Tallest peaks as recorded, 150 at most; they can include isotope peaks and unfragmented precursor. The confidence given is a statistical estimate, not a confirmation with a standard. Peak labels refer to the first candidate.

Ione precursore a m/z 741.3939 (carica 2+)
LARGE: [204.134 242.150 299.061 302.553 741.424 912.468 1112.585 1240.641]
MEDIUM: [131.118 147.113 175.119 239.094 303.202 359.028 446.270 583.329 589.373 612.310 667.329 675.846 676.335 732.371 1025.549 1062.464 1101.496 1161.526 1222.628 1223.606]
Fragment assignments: 175.119 y1+ +R, 446.270 y4+ +GTI, 583.329 y5+ +H, 912.468 y8+ +SQN, 1025.549 y9+ +L, 1112.585 y10+ +S, 1240.641 y11+ +Q, 242.150 b2+ +IQ, 1222.628 y11-H2O+, 1223.606 y11-NH3+, 612.310 y11-NH3++, 675.846 y12-H2O++, 676.335 y12-NH3++
Peptide call: IQQSLSQNHGTIR - confident
Modified residues: none
Monoisotopic mass: 1480.7746 Da
Precursor mass error: -0.9 ppm
Intensity explained: 52%
Backbone bonds with an ion: 7 of 12
Order taken from the database: I1-Q2, S6-N8, G10-I12

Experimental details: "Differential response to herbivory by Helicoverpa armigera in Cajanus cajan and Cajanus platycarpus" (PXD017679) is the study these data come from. Species: Cajanus cajan. Experimental condition: material: leaf. Proteins were subjected to digestion with trypsin. Instrument: Q Exactive HF.